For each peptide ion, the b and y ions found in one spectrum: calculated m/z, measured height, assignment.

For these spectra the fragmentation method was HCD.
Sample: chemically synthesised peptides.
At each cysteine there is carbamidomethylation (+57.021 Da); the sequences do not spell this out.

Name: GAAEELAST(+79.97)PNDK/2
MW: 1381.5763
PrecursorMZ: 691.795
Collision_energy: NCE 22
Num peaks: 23
129.066 30 b2
147.113 30 y1
200.103 110 b3
262.140 40 y2
329.146 220 b4
376.183 20 y3
458.188 230 b5
473.235 420 y4
571.272 410 b6
592.248 90 y10^2
627.766 180 y11^2
642.309 490 b7
654.249 240 y5
729.341 170 b8
741.281 689 y6
812.319 999 y7
910.355 70 b9
925.403 539 y8
1054.445 260 y9
1121.451 20 b11
1183.488 110 y10
1236.478 30 b12
1254.525 30 y11

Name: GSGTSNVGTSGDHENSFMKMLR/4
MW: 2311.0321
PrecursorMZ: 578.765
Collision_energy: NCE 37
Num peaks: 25
145.061 190 b2
175.119 430 y1
202.082 450 b3
288.203 140 y2
303.130 90 b4
339.693 70 y5^2
419.243 320 y3
431.546 70 y10^3
488.896 70 y12^3
517.906 90 y13^3
547.338 400 y4
551.589 110 y14^3
570.596 190 y15^3
646.816 669 y10^2
678.379 310 y5
704.329 80 y11^2
732.840 240 y12^2
776.356 519 y13^2
825.447 130 y6
826.880 260 y14^2
855.390 999 y15^2
904.925 180 y16^2
912.479 230 y7
1026.522 400 y8
1155.565 320 y9

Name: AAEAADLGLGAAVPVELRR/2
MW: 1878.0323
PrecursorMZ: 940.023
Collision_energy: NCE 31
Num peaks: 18
143.081 50 b2
175.119 260 y1
272.124 70 b3
343.161 50 b4
444.304 70 y3
529.225 60 b6
590.862 30 y11^2
619.372 50 y12^2
675.914 999 y13^2
699.331 60 b8
733.428 60 y14^2
769.468 120 y6
804.465 160 y16^2
812.415 40 b9
1067.632 70 y10
1237.738 60 y12
1435.743 30 b16
1704.928 50 b18

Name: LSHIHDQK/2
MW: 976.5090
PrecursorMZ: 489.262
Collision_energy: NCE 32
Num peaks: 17
147.113 701 y1
201.123 190 b2
275.171 868 y2
338.182 999 b3
352.180 59 b6^2
389.204 975 y6^2
390.198 309 y3
416.209 95 b7^2
432.720 809 y7^2
451.266 297 b4
527.257 809 y4
588.325 131 b5
640.341 619 y5
703.352 630 b6
777.400 262 y6
831.411 119 b7
864.432 214 y7

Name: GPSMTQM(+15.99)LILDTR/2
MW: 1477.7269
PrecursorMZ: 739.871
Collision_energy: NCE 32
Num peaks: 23
155.081 140 b2
175.119 150 y1
242.114 330 b3
276.167 999 y2
373.154 40 b4
391.194 190 y3
474.202 30 b5
504.278 250 y4
602.260 20 b6
617.362 200 y5
619.318 20 y10^2
711.360 60 y12^2
730.446 180 y6
749.296 10 b7
862.380 20 b8
877.481 140 y7
975.464 30 b9
1005.540 130 y8
1088.548 20 b10
1106.587 230 y9
1203.575 20 b11
1237.628 50 y10
1324.660 90 y11

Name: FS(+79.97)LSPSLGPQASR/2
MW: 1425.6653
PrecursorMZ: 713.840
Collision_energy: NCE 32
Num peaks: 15
175.119 20 y1
262.151 30 y2
315.074 30 b2
333.188 30 y3
408.222 10 y8^2
456.749 290 y9^2
500.265 50 y10^2
515.190 10 b4
558.299 120 y5
615.321 390 y6
728.405 120 y7
815.437 130 y8
912.490 999 y9
999.522 300 y10
1112.606 40 y11

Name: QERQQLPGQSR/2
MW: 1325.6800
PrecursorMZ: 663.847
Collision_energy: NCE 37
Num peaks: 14
175.119 428 y1
262.151 71 y2
414.210 178 b3
447.231 71 y4
535.297 392 y9^2
544.284 999 y5
657.368 321 y6
670.327 178 b5
783.411 678 b6
785.426 214 y7
913.485 321 y8
937.485 143 b8
1065.544 71 b9
1152.576 36 b10

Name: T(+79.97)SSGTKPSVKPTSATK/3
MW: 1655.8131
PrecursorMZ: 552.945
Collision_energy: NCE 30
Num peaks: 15
147.113 190 y1
248.160 60 y2
302.669 250 y6^2
366.716 90 y7^2
406.230 30 y4
507.277 50 y5
508.293 430 y10^2
572.340 40 y11^2
604.330 999 y6
622.864 30 y12^2
651.375 480 y13^2
694.891 280 y14^2
732.425 100 y7
738.407 230 y15^2
1015.578 280 y10

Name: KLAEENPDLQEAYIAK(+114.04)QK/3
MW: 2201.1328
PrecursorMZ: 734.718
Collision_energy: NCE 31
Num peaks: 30
147.113 60 y1
242.186 30 b2
275.171 130 y2
313.223 60 b3
351.219 40 y5^2
391.706 20 b7^2
432.751 60 y6^2
449.219 190 b8^2
505.761 190 b9^2
517.309 390 y3
569.791 140 b10^2
571.309 170 b5
588.346 999 y4
634.312 330 b11^2
653.362 30 y10^2
669.830 150 b12^2
685.352 450 b6
701.430 629 y5
751.362 40 b13^2
759.402 60 y12^2
864.494 789 y6
897.431 929 b8
935.531 579 y7
1010.515 500 b9
1064.573 430 y8
1138.574 130 b10
1192.632 100 y9
1267.616 70 b11
1338.654 120 b12
1501.717 40 b13

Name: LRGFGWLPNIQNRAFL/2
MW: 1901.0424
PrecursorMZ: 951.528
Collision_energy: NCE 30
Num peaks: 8
270.192 166 b2
717.383 83 b6
776.928 333 b13^2
830.467 333 b7
885.981 83 b15^2
894.986 999 y15^2
1072.590 500 y9
1185.674 166 y10